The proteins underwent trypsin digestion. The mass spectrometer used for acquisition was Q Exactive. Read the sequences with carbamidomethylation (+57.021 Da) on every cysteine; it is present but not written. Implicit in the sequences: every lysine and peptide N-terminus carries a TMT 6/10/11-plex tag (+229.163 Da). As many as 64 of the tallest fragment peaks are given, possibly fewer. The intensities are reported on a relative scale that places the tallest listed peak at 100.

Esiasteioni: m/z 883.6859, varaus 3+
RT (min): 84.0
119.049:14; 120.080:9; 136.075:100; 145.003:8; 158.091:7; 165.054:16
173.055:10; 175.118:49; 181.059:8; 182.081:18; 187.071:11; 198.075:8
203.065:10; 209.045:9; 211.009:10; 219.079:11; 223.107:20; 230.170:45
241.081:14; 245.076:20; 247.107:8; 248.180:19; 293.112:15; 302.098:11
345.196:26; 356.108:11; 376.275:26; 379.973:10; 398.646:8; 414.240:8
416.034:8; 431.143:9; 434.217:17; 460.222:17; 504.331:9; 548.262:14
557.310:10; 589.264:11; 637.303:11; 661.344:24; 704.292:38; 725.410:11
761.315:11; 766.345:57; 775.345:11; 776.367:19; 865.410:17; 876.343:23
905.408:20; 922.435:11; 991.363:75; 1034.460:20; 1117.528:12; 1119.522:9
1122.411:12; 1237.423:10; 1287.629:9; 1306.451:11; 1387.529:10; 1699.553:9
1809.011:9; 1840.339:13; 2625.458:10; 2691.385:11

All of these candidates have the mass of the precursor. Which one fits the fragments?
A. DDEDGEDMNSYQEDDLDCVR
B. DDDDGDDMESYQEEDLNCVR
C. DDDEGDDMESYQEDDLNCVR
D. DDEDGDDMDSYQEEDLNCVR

Candidate D. Matched b and y ions: 7 for A, 10 for B, 12 for C and 16 for D.

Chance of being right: 0.99
Annotation:
136.075,immonium Y
158.091,y1-NH3
173.055,int(DG)
175.118,y1
203.065,int(DS)
230.170,intact tag
245.076,int(DE)
302.098,int(EDG)
345.196,b1
434.217,y3
460.222,b2
548.262,y4
589.264,b3
661.344,y5
704.292,b4
761.315,b5
776.367,y6
876.343,b6
905.408,y7
991.363,b7
1034.460,y8
1122.411,b8
1237.423,b9
1306.451,b10-H2O